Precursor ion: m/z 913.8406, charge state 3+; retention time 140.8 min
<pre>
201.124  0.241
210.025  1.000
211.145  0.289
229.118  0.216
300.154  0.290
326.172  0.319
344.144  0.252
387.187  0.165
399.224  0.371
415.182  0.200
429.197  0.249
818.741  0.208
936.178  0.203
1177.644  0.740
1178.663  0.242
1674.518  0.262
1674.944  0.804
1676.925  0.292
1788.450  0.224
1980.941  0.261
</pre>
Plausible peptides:
* VEDALVDPLLPTTVVPLHWLDQLR | 0.60
* anything else | 0.40
Assignments:
<pre>
201.124  0.241 "a2"
210.025  1.000 "?"
211.145  0.289 "?"
229.118  0.216 "b2"
300.154  0.290 "internal DAL"
326.172  0.319 "internal DPL"
344.144  0.252 "b3"
387.187  0.165 "a4"
399.224  0.371 "internal DALV"
415.182  0.200 "b4"
429.197  0.249 "internal EDAL"
818.741  0.208 "?"
936.178  0.203 "?"
1177.644  0.740 "y9"
1178.663  0.242 "?"
1674.518  0.262 "?"
1674.944  0.804 "y14"
1676.925  0.292 "?"
1788.450  0.224 "?"
1980.941  0.261 "?"
</pre>

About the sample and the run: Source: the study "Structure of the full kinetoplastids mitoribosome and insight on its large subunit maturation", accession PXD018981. Organisms in this study: Leishmania tarentolae and Trypanosoma cruzi cruzi. The protein sample was treated with trypsin for digestion. Source instrument: Q Exactive.